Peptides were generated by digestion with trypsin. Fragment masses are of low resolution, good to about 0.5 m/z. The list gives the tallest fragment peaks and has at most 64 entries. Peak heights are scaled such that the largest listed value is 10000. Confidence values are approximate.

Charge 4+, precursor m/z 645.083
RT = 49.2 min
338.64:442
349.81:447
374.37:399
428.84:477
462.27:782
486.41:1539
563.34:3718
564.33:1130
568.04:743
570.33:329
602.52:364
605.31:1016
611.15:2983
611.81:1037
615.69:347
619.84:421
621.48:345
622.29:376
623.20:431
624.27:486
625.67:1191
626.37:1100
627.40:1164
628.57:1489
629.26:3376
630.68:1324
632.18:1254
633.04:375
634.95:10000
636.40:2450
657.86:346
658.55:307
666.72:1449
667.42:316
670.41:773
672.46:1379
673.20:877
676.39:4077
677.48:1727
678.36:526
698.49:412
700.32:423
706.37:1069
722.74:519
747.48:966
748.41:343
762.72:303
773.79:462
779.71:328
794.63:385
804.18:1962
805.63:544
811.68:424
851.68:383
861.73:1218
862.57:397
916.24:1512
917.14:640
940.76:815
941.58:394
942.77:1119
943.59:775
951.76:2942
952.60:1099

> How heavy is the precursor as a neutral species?
The m/z less the proton mass (1.00728), all multiplied by 4, is 2576.303 Da.

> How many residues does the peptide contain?
23 amino acid residues.

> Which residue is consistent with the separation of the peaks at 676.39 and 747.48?
Gap 71.09: alanine (A), residue mass 71.04.

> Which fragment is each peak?
634.95 b17^3, 676.39 y6, 563.34 y5, 611.15 b16^3, 951.76 b17^2, 804.18 y14^2, 677.48 y6 isotope, 486.41 b9^2, 916.24 b16^2, 672.46 b18^3, 632.18 b11^2, 861.73 y15^2, 564.33 y5 isotope, 706.37 b19^3, 747.48 y7, 940.76 y17^2, 462.27 y4, 698.49 b6, 657.86 y12^2, 748.41 y7 isotope, 570.33 b5

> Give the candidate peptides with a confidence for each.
{"IKDNVQGTDYEKPVNEAITSVEK": "99%"}

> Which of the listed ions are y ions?
y4, y5, y6, y7, y12, y14, y15 and y17.

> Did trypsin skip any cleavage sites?
After K2; 1 in total.